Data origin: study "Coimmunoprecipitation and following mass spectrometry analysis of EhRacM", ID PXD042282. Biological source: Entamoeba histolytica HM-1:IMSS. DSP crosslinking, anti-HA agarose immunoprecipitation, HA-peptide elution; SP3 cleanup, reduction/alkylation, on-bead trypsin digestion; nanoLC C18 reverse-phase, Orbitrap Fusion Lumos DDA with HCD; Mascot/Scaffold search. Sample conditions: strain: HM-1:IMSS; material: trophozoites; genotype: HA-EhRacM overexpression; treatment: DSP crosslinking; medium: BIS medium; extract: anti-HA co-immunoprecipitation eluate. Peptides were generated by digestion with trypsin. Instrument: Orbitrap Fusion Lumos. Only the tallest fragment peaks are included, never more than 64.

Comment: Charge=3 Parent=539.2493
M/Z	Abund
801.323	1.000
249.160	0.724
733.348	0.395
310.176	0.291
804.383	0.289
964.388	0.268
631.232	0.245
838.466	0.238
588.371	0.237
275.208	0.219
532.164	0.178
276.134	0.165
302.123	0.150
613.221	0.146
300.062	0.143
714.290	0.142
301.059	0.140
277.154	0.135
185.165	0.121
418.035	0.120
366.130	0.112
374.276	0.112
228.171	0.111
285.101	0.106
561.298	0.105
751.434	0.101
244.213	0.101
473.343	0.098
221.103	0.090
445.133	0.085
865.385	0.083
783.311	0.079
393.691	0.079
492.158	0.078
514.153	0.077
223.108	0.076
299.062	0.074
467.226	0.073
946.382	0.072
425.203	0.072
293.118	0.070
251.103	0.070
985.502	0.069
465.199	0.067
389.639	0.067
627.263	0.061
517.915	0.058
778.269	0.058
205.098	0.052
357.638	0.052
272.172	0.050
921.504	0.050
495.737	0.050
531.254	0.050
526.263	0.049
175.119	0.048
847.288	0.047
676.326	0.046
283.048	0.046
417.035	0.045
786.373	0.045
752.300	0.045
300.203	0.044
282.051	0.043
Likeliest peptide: M(+15.99)HC(+57.02)SVM(+15.99)SYDVVKK
P(correct): 0.99
PTMs: oxidation on M1, carbamidomethylation on C3 and oxidation on M6 | Calculated mass: 1614.7204 Da | Protein match: Nitrogen fixation protein NifU (EHI_049620, A0A8U0WQ51) | Location: 129-141 | Organism: Entamoeba histolytica | Stretches of unproven order: M1-H2
Identified fragments: 275.208 = y2 +KK; 374.276 = y3 +V; 473.343 = y4 +V; 588.371 = y5 +D; 751.434 = y6 +Y; 838.466 = y7 +S; 985.502 = y8 +M(+15.99); 285.101 = b2 +M(+15.99)H; 445.133 = b3 +C(+57.02); 532.164 = b4 +S; 631.232 = b5 +V; 778.269 = b6 +M(+15.99); 389.639 = b6 2+; 921.504 = y8-CH4SO; 221.103 = b2-CH4SO; 514.153 = b4-H2O; 613.221 = b5-H2O; 847.288 = b7-H2O; 517.915 = precursor-CH4SO 3+; 366.130 = int(SYD); 465.199 = int(SYDV)